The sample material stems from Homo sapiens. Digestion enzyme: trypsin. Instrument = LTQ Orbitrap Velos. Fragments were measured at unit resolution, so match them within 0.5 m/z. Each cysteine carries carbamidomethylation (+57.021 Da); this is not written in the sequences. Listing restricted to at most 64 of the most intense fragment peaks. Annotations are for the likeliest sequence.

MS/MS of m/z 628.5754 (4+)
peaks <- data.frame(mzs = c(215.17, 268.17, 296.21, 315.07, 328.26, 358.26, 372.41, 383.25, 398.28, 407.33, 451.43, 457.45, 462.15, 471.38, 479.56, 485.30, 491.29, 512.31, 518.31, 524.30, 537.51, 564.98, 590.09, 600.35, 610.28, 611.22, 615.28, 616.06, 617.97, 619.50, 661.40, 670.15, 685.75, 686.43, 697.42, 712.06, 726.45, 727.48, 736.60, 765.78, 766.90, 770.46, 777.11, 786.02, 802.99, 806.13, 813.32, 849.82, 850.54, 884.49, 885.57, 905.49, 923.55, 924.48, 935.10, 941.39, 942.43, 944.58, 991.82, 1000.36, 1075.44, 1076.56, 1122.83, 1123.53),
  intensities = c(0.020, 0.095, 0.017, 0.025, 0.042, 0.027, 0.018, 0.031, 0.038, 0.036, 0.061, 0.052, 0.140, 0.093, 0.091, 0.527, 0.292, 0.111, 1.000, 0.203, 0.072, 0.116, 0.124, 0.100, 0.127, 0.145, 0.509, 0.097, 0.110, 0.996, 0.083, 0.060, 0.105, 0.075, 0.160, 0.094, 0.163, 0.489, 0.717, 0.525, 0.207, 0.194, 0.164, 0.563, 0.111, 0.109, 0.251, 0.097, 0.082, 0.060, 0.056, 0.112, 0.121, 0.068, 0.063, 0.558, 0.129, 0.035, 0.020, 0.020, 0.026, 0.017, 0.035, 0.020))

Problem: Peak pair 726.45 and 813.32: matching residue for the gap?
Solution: The observed gap, 86.87, agrees with the residue mass of serine (S), 87.03.

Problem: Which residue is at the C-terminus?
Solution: K = lysine.

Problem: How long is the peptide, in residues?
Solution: It contains 21 residues.

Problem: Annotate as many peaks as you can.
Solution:
268.17 y2
383.25 y3
407.33 y7²⁺
471.38 y8²⁺
491.29 b12³⁺
512.31 y4
524.30 b13³⁺
564.98 b9²⁺
685.75 b11²⁺
726.45 y6
727.48 b12-H2O²⁺
736.60 b12²⁺
786.02 b13²⁺
806.13 y14²⁺
813.32 y7
849.82 b14²⁺
935.10 b16-H2O²⁺
941.39 y8
942.43 y8 M+1
1000.36 b17²⁺
1122.83 b19²⁺

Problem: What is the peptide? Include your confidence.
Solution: {"K(+8.01)HFGEFFNLNQTVQSTIEDIK(+8.01)": "99%"}

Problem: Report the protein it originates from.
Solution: Interferon-induced GTP-binding protein Mx2 (MX2, P20592), residues 537 to 557.

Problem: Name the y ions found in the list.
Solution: y2, y3, y4, y6, y7, y8 and y14.

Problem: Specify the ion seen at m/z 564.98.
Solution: m/z 564.98 represents b9²⁺, namely the first 9 residues (KHFGEFFNL), charge 2+.